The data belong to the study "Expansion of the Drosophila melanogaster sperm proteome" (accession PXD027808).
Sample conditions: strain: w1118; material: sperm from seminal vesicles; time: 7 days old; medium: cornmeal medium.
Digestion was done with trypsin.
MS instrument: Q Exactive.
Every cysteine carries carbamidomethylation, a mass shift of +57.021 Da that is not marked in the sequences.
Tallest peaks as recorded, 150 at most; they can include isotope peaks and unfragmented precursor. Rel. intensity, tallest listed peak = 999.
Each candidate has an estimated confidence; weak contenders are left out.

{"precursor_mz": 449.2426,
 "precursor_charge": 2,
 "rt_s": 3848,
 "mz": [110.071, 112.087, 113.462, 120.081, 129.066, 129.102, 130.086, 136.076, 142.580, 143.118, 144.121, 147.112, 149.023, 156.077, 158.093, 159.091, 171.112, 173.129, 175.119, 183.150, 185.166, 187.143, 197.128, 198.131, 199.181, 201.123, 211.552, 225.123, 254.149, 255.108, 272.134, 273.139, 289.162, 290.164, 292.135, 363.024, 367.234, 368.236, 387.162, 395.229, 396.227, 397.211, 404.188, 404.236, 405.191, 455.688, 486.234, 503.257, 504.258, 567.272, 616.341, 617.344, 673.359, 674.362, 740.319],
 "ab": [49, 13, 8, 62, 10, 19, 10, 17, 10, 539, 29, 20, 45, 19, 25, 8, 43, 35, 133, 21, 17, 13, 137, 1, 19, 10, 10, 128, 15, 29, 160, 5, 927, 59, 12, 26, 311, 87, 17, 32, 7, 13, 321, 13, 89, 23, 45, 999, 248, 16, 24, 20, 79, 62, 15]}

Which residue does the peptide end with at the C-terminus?
Arginine (R).

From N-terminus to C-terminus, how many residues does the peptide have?
8 residues.

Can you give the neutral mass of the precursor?
Computed: 896.471 Da. Method: (m/z − 1.00728) × 2.

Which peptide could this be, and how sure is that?
* (pyro)-QLGIVDNR | 0.99

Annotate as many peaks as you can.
{"112.087": "imm R-NH3", "143.118": "internal LG-CO", "144.121": "internal LG-CO 13C", "158.093": "y(1)-NH3", "171.112": "internal LG", "175.119": "y(1)", "197.128": "a(2)", "198.131": "a(2) 13C", "225.123": "b(2)", "254.149": "a(3)", "272.134": "y(2)-NH3", "273.139": "y(2)-NH3 13C", "289.162": "y(2)", "290.164": "y(2) 13C", "367.234": "a(4)", "368.236": "a(4) 13C", "387.162": "y(3)-NH3", "395.229": "b(4)", "404.188": "y(3)", "405.191": "y(3) 13C", "486.234": "y(4)-NH3", "503.257": "y(4)", "504.258": "y(4) 13C", "616.341": "y(5)", "617.344": "y(5) 13C", "673.359": "y(6)", "674.362": "y(6) 13C"}

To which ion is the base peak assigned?
The peak at m/z 503.257 is assigned to y(4), which represents the last 4 residues (VDNR), charge 1+.

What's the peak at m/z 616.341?
Peak m/z 616.341 -> y(5): the last 5 residues (IVDNR), charge 1+.

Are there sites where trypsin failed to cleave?
No.

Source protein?
Male fertility factor kl5 (kl-5, Q5LJN5), residues 2999 to 3006.